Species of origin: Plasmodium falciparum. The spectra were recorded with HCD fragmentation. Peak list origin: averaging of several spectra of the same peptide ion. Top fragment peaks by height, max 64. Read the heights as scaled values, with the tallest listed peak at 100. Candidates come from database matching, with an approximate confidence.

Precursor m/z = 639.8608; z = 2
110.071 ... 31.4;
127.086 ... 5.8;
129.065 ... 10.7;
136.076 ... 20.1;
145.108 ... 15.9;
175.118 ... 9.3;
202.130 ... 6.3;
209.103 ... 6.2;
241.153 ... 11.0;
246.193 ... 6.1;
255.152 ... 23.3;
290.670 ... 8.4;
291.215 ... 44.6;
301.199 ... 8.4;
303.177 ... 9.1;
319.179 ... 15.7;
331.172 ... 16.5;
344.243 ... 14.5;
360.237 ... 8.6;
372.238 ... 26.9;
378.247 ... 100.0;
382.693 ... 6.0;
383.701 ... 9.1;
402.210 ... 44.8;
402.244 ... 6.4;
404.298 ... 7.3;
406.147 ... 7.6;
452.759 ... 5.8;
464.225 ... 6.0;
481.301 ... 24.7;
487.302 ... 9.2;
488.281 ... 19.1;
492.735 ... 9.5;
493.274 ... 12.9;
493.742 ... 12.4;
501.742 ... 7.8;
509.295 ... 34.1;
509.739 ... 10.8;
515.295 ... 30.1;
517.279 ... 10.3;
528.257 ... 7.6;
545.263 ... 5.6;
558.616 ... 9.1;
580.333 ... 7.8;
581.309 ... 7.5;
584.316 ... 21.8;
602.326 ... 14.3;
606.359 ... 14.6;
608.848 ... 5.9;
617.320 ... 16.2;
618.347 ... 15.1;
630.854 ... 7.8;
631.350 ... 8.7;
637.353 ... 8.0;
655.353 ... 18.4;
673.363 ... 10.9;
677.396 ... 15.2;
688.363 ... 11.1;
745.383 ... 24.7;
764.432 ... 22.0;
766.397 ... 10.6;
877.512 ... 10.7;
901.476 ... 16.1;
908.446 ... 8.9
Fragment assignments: y1 291.22, y2 378.25, y3 493.27, y4 606.36, y5 677.40, y6 764.43, y7 877.51, b1 202.13, b2 331.17, b3 402.21, b4 515.30, b5 602.33, b6 673.36, b8 901.48, y2-H2O 360.24, b5-H2O 584.32, b6-H2O 655.35, a2 303.18, a4 487.30, p-H2O^2+ 630.85, p-NH3^2+ 631.35, tag ion 145.11
Ranked matches:
1. [iTRAQ4plex]-GEALSALDSK[iTRAQ4plex], probability 99%
Modifications: an iTRAQ 4-plex tag on the N-terminus and an iTRAQ 4-plex tag on K10
Calculated monoisotopic mass: 1277.7071 Da
Intensity explained: 47%
Bond coverage: 9 of 9
Residues the ladder does not order: none